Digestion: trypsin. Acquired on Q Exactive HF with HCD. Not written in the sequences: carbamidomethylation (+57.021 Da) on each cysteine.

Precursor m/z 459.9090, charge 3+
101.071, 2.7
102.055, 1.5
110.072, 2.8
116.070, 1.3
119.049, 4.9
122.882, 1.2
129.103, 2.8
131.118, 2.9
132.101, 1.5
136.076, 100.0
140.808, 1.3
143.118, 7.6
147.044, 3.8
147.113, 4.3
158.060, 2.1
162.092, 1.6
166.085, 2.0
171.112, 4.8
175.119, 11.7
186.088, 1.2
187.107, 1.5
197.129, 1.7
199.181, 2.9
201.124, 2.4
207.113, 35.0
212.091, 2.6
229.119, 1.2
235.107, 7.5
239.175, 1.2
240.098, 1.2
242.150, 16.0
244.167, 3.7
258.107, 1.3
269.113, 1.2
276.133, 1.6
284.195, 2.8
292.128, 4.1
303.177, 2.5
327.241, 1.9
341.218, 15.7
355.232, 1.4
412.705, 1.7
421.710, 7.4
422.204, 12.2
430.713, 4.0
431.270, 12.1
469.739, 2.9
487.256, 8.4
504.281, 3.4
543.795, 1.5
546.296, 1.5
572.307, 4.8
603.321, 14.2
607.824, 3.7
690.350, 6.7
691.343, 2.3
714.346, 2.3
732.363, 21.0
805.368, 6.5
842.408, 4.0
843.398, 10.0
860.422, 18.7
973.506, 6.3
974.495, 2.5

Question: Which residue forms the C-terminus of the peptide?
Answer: Arginine, symbol R.

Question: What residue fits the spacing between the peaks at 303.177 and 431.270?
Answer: The spacing of 128.093 matches lysine (K), whose residue mass is 128.095.

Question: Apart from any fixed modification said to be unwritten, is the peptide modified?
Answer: Nope.

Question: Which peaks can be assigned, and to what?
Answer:
175.119  y1 +R
303.177  y2 +Q
431.270  y3 +K
546.296  y4 +D
603.321  y5 +G
732.363  y6 +E
860.422  y7 +Q
430.713  y7++
973.506  y8 +I
487.256  y8++
543.795  y9++ +L
572.307  y10++ +G
607.824  y11++ +A
235.107  b2 +YA
292.128  b3 +G
714.346  y6-H2O
842.408  y7-H2O
843.398  y7-NH3
421.710  y7-H2O++
422.204  y7-NH3++
207.113  a2
143.118  int GL-CO
171.112  int GL
240.098  int QE-H2O
242.150  int IQ
258.107  int QE
284.195  int GLI
355.232  int LIQ
101.071  immonium Q
102.055  immonium E
136.076  immonium Y

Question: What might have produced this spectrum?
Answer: YAGLIQEGDKQR [99%]

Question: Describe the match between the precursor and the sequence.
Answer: A theoretical m/z of 459.9089 puts the error at +0.2 ppm.